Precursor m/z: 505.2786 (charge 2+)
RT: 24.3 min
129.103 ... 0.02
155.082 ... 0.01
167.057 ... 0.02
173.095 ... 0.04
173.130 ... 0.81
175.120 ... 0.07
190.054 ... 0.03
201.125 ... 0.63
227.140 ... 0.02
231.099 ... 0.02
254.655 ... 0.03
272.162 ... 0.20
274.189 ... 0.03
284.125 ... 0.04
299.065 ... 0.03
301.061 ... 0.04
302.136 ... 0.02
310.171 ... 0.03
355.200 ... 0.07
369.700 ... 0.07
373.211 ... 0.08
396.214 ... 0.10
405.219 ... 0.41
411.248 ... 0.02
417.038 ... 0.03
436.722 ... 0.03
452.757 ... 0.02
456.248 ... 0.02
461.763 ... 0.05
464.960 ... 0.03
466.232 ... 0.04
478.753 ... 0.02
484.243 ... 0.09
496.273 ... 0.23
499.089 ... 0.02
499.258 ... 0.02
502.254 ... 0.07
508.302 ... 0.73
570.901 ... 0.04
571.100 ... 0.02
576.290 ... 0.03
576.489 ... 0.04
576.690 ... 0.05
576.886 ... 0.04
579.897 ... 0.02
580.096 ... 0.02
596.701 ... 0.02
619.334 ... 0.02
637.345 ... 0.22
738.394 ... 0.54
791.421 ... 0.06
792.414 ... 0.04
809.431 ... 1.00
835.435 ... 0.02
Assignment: SLATEPHVR [very high, 99%]
Modifications: none | Elemental formula: C43H72N14O14 | Theoretical neutral mass: 1008.5352 Da | Error: +7.3 ppm | Explained intensity: 90% | Bonds covered: 8 of 8 | Species: Homo sapiens | Precursor neutral mass: 1008.543 Da | Order not fixed by the main ion series: none
Marked peaks: 809.431: y7+; 173.130: a2+; 508.302: y4+; 201.125: b2+; 738.394: y6+; 405.219: y7++; 496.273: precursor-H2O++; 637.345: y5+; 272.162: b3+; 396.214: y7-H2O++; 484.243: b5-H2O+; 373.211: b4+; 369.700: y6++; 175.120: y1+; 502.254: b5+; 355.200: b4-H2O+; 791.421: y7-H2O+; 461.763: y8++; 284.125: ATE-H2O internal; 173.095: AT internal; 254.655: y4++; 310.171: y5-H2O++; 274.189: y2+; 231.099: TE internal; 411.248: y3+; 835.435: b8+; 302.136: ATE internal; 452.757: y8-H2O++; 619.334: y5-H2O+; 155.082: AT-H2O internal

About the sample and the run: The sample originates from Homo sapiens. The spectra were recorded with HCD fragmentation.